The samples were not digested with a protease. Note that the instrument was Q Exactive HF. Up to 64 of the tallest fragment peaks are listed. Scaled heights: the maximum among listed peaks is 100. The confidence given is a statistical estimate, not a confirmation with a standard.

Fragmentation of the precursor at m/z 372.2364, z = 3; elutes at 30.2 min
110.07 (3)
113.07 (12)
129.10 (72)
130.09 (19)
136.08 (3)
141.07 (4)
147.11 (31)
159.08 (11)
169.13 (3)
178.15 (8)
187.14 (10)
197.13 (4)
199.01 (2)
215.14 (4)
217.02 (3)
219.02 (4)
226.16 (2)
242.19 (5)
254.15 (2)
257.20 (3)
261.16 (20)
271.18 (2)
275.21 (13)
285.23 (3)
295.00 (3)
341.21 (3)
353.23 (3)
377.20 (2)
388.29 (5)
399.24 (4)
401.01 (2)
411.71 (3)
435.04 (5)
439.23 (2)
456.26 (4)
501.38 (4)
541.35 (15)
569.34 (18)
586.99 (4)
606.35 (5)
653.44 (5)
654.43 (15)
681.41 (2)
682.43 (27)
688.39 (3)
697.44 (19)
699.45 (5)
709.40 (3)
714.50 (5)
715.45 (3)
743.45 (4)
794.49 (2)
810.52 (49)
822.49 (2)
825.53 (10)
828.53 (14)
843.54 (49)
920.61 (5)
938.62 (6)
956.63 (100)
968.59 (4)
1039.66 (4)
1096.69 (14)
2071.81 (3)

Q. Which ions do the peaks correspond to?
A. 129.10: y1-H2O+; 130.09: y1-NH3+; 141.07: b2-H2O+; 147.11: y1+; 159.08: b2+; 254.15: b3-H2O+; 257.20: y2-H2O+; 275.21: y2+; 353.23: y9+++; 388.29: y3+; 399.24: LER internal; 456.26: LERG internal; 501.38: y4+; 709.40: b7-H2O+; 714.50: y6+; 822.49: b8-H2O+; 825.53: y7-H2O+; 843.54: y7+; 938.62: y8-H2O+; 956.63: y8+; 968.59: b9+; 1039.66: y9-H2O+

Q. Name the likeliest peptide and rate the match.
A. GTLERGILKK
Chance of being right: 0.99